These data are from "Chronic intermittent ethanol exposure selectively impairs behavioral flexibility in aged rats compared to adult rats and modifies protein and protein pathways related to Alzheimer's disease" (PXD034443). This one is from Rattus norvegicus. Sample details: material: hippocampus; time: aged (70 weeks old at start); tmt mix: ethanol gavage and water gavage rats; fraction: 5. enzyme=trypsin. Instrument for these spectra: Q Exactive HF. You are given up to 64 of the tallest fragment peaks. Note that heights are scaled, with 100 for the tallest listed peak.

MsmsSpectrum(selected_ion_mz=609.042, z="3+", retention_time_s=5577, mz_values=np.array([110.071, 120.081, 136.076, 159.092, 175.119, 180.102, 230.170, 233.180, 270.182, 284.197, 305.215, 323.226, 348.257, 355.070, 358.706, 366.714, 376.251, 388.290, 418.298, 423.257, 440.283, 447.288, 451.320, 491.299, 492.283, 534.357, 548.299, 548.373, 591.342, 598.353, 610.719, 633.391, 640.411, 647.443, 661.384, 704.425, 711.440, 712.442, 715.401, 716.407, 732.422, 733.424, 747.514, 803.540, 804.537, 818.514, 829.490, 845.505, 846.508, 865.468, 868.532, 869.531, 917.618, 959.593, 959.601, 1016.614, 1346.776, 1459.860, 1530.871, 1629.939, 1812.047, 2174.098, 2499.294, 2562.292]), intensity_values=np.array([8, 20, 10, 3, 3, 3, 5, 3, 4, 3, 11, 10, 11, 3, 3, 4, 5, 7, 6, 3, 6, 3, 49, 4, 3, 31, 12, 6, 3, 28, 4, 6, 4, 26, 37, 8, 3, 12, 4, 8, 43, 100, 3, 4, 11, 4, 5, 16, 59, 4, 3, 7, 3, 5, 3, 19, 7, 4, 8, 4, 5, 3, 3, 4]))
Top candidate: (+304.21)-ADGLAIIGVLM(+15.99)K(+304.21), 0.99
Chemical formula: C70[13C]14H147N15[15N]4O22S | Calculated monoisotopic mass: 1824.1040 Da | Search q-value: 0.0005 | From protein: Carbonic anhydrase 1 (Ca1, B0BNN3) | Location: 139-150 | Organism: Rattus norvegicus
Ion assignments: 270.182: internal-IGV, 284.197: internal-IIG, 305.215: cleaved tag, 348.257: a_1, 376.251: b_1, 451.320: y_1, 534.357: y_2-64, 548.299: b_3, 598.353: y_2, 633.391: a_4, 647.443: y_3-64, 661.384: b_4, 704.425: a_5, 711.440: y_3, 732.422: b_5, 845.505: b_6